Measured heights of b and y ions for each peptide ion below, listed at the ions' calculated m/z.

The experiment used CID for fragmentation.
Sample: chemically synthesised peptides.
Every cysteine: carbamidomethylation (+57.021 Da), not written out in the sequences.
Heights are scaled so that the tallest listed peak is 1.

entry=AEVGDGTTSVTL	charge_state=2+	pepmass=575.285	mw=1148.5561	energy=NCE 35
mass	Intensity	Annotation
201.087	0.175	b2
233.150	0.939	y2
300.155	0.269	b3
332.218	0.108	y3
357.177	0.208	b4
419.250	0.359	y4
472.204	0.428	b5
520.298	0.486	y5
529.225	0.368	b6
621.345	0.155	y6
630.273	0.414	b7
678.367	0.366	y7
731.321	0.514	b8
793.394	0.107	y8
818.353	0.241	b9
850.415	0.632	y9
917.421	1.000	b10
949.484	0.060	y10
1018.469	0.613	b11

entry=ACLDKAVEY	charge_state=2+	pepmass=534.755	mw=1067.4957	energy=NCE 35
mass	Intensity	Annotation
182.081	0.341	y1
232.075	0.190	b2
294.644	0.002	b5^2
305.166	0.001	y5^2
311.124	0.187	y2
330.163	0.003	b6^2
345.159	0.081	b3
362.679	0.001	y6^2
379.697	0.024	b7^2
410.192	0.037	y3
419.221	0.001	y7^2
444.218	0.367	b8^2
460.186	0.048	b4
481.229	0.024	y4
499.237	0.071	y8^2
588.281	0.037	b5
609.324	0.036	y5
659.318	0.077	b6
724.351	0.260	y6
758.387	0.862	b7
837.435	0.529	y7
887.429	1.000	b8
997.466	0.002	y8

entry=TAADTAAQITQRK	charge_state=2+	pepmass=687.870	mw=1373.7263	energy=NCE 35
mass	Intensity	Annotation
244.129	0.056	b3
303.214	0.107	y2
359.156	0.163	b4
387.235	0.029	y6^2
422.754	0.098	y7^2
431.272	0.146	y3
458.272	0.062	y8^2
460.204	0.072	b5
508.796	0.690	y9^2
531.241	0.169	b6
532.320	0.808	y4
566.309	0.292	y10^2
601.828	0.656	y11^2
602.278	0.458	b7
614.818	0.070	b12^2
637.347	0.226	y12^2
645.404	0.696	y5
730.337	0.100	b8
773.463	0.669	y6
843.421	0.133	b9
844.500	1.000	y7
915.537	0.592	y8
944.468	0.034	b10
1016.585	0.393	y9
1072.527	0.021	b11
1131.612	0.166	y10
1202.649	0.158	y11
1228.628	0.104	b12
1273.686	0.003	y12

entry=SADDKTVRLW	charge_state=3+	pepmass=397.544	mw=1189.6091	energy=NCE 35
mass	Intensity	Annotation
159.076	0.088	b2
205.097	0.011	y1
237.645	0.001	y3^2
259.116	0.004	b5^2
274.103	0.018	b3
287.179	0.005	y4^2
309.640	0.003	b6^2
318.181	0.005	y2
337.703	0.023	y5^2
359.174	0.008	b7^2
389.130	0.013	b4
401.750	0.009	y6^2
437.225	0.008	b8^2
459.264	0.116	y7^2
474.282	0.026	y3
493.767	0.023	b9^2
516.777	1.000	y8^2
517.225	1.000	b5
552.296	0.129	y9^2
573.351	0.023	y4
618.273	0.003	b6
674.398	0.016	y5
717.341	0.001	b7
802.493	0.001	y6
917.520	0.001	y7

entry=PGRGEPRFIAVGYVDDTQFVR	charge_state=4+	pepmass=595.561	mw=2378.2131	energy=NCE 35
mass	Intensity	Annotation
175.119	0.042	y1
211.132	0.004	y3^2
249.127	0.005	b5^2
274.187	0.077	y2
275.161	0.020	y4^2
311.183	0.006	b3
361.202	0.005	b10^3
368.204	0.003	b4
383.198	0.034	y6^2
394.224	0.010	b11^3
413.232	0.040	b12^3
421.256	0.231	y3
440.712	0.086	y7^2
449.238	0.011	b8^2
467.586	0.186	b13^3
490.246	0.117	y8^2
497.247	0.085	b5
500.609	0.389	b14^3
505.780	0.074	b9^2
538.951	0.221	b15^3
541.299	0.095	b10^2
549.314	0.176	y4
571.777	0.071	y9^2
577.293	0.264	b16^3
590.833	0.001	b11^2
595.981	0.001	y15^3
600.288	0.006	y10^2
610.976	0.422	b17^3
619.344	0.311	b12^2
628.332	0.065	y16^3
650.362	0.112	y5
653.662	0.264	b18^3
671.346	0.020	y17^3
685.341	0.014	y12^2
690.353	0.017	y18^3
700.875	1.000	b13^2
702.685	0.518	b19^3
735.708	0.621	b20^3
741.883	0.030	y13^2
742.387	0.021	y19^3
750.401	0.512	b7
750.410	0.512	b14^2
761.394	0.024	y20^3
765.389	0.122	y6
807.923	0.191	b15^2
865.436	0.135	b16^2
880.416	0.363	y7
893.468	0.004	y15^2
915.960	0.028	b17^2
979.484	0.074	y8
979.990	0.074	b18^2
1006.515	0.001	y17^2
1010.553	0.001	b9
1053.524	0.060	b19^2
1081.590	0.002	b10
1142.548	0.002	y9

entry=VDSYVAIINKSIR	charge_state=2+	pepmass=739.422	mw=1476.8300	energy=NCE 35
mass	Intensity	Annotation
215.103	0.006	b2
288.203	0.017	y2
302.135	0.034	b3
375.235	0.094	y3
422.274	0.016	y7^2
457.793	0.056	y8^2
465.198	0.099	b4
503.330	0.076	y4
507.327	0.105	y9^2
552.308	0.001	b10^2
564.266	0.041	b5
588.859	0.090	y10^2
617.373	0.351	y5
632.375	0.845	y11^2
635.304	0.065	b6
652.366	0.002	b12^2
689.888	0.081	y12^2
730.457	0.490	y6
748.388	0.043	b7
843.541	0.495	y7
861.472	0.026	b8
914.578	1.000	y8
975.515	0.010	b9
1013.647	0.281	y9
1103.609	0.008	b10
1176.710	0.026	y10
1190.642	0.019	b11
1263.742	0.026	y11
1303.726	0.020	b12
1378.769	0.005	y12